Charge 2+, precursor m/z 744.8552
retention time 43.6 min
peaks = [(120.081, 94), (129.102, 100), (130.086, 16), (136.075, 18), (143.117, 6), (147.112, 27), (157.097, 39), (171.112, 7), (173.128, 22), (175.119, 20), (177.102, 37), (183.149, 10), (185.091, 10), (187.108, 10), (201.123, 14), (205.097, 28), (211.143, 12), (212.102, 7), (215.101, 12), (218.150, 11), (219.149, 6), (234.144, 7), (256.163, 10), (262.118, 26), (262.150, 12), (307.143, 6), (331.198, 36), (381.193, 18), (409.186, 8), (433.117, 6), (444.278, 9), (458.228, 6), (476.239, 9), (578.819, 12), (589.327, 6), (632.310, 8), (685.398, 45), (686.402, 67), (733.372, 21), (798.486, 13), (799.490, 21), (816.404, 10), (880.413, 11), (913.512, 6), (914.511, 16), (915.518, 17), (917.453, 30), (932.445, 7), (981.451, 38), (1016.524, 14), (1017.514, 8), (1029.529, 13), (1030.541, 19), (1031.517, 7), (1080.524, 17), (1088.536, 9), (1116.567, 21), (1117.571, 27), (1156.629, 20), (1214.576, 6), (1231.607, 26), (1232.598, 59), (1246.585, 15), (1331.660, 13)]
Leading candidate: GFGFVTM[Oxidation]GSIEEAK (confident)
Modifications: oxidation on M7
Monoisotopic mass: 1487.6966 Da
Mass error: -0.5 ppm
Bonds covered: 10 of 13
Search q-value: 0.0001
Neutral mass: 1487.696 Da
Ions assigned:
  147.11 y1
  218.15 y2
  476.24 y4
  589.33 y5
  733.37 y7
  880.41 y8
  981.45 y9
  1080.52 y10
  205.10 b2
  262.12 b3
  409.19 b4
  129.10 y1-H2O
  130.09 y1-NH3
  201.12 y2-NH3
  458.23 y4-H2O
  816.40 y8-CH4SO
  917.45 y9-CH4SO
  1016.52 y10-CH4SO
  177.10 a2
  381.19 a4
  120.08 F immonium

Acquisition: The sample originates from Arabidopsis thaliana. Digestion protease: trypsin. Setup: Orbitrap Exploris 480, HCD.